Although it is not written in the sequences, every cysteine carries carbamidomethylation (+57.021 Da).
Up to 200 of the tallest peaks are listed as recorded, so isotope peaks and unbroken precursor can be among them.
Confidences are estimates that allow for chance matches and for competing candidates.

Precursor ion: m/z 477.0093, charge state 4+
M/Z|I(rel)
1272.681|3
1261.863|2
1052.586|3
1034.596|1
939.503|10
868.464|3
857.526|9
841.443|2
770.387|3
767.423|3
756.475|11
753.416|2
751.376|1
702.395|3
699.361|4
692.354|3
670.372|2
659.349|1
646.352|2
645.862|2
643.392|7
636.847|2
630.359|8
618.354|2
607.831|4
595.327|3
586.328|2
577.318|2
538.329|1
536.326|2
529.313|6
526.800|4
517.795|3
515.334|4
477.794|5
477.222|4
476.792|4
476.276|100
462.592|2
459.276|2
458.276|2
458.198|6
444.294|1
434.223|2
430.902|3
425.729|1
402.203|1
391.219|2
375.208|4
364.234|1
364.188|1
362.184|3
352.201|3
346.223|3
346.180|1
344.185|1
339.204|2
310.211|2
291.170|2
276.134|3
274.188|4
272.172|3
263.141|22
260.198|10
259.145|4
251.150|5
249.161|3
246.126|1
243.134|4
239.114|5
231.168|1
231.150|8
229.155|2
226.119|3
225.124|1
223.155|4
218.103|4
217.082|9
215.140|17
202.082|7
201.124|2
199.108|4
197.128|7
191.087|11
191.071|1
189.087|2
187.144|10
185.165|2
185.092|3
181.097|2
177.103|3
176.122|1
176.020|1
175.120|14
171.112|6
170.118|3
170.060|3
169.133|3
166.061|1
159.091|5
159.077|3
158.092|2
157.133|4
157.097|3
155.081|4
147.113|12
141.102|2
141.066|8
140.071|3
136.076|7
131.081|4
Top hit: GTEITLTHLATHTSGLPR
Confidence: confident, 99%
Close rivals: none
Elemental formula: C82H137N25O27 | Error: -1.8 ppm | Explained intensity: 18% | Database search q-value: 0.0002 | Observed mass: 1904.008 Da
Ions assigned: 131.08 (a2+), 141.07 (b2-H2O+), 158.09 (y1-NH3+), 159.08 (b2+), 175.12 (y1+), 176.12 (y1+ isotope), 272.17 (y2+), 344.19 (internal-TEI), 352.20 (internal-LTH), 375.21 (y7-H2O++), 425.73 (y8-H2O++), 430.90 (y12+++), 517.80 (y10-H2O++), 526.80 (y10++), 529.31 (y5+), 586.33 (y11-H2O++), 595.33 (y11++), 630.36 (y6+), 636.85 (y12-H2O++), 702.40 (y13++), 767.42 (y7+), 868.46 (y8+), 939.50 (y9+), 1052.59 (y10+), 1272.68 (y12-H2O+)

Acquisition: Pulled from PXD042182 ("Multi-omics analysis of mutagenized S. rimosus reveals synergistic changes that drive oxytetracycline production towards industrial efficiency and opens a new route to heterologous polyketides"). Species sampled: Streptomyces rimosus subsp. rimosus. Experimental condition: material: cells. Protease used: trypsin. Mass spectrometer used: Q Exactive HF. Fragment peaks have been charge-reduced to 1+ wherever their charge could be determined.